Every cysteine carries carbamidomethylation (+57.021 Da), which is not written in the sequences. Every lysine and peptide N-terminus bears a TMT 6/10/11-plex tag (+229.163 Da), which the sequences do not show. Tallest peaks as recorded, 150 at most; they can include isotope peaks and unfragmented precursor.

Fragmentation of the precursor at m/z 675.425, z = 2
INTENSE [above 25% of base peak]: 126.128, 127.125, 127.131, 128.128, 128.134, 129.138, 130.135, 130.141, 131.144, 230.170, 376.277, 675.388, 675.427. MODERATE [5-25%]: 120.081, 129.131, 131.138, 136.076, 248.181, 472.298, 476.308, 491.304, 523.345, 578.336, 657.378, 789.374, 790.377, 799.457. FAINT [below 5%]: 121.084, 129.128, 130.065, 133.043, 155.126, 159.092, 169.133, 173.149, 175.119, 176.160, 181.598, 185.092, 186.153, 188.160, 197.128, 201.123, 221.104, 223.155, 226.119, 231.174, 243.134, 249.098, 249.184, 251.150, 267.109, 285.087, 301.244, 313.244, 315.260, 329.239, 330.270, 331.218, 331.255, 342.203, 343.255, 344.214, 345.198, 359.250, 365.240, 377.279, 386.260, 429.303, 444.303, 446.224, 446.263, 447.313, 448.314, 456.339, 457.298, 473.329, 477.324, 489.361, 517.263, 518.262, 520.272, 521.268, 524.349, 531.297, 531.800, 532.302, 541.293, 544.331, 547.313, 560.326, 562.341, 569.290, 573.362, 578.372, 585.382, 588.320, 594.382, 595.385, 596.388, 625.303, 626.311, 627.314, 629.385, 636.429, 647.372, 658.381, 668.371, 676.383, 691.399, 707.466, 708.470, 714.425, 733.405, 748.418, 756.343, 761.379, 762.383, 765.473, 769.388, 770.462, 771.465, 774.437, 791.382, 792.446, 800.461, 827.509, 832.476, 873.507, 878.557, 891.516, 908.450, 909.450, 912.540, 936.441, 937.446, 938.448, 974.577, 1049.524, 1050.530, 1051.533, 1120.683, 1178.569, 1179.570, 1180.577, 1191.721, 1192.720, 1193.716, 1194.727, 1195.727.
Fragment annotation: 376.277 [y1] | 523.345 [y2] | 636.429 [y3] | 765.473 [y4] | 878.557 [y5] | 343.255 [b1] | 472.298 [b2] | 585.382 [b3] | 714.425 [b4] | 827.509 [b5] | 974.577 [b6] | 359.250 [y1-NH3] | 315.260 [a1] | 444.303 [a2] | 675.427 [prec++] | 120.081 [Imm-F] | 230.170 [whole tag] | 126.128 [tag reporter] | 127.125 [tag reporter] | 127.131 [tag reporter] | 128.128 [tag reporter] | 128.134 [tag reporter] | 129.128 [tag reporter] | 129.131 [tag reporter] | 129.138 [tag reporter] | 130.135 [tag reporter] | 130.141 [tag reporter] | 131.138 [tag reporter] | 131.144 [tag reporter] | 121.084 [Imm-F isotope] | 231.174 [whole tag isotope] | 377.279 [y1 isotope] | 524.349 [y2 isotope]
Candidates:
  LEIELFK | almost certain
Modified residues: only the fixed ones
Chemical formula: C59[13C]8H110N10[15N]2O16
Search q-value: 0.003
Observed mass: 1348.835 Da

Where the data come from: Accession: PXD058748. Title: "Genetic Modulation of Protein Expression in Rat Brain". Source organism: Rattus norvegicus. Recorded for this sample: material: whole brain. enzyme=trypsin. Acquisition details: instrument Orbitrap Fusion, fragmentation HCD.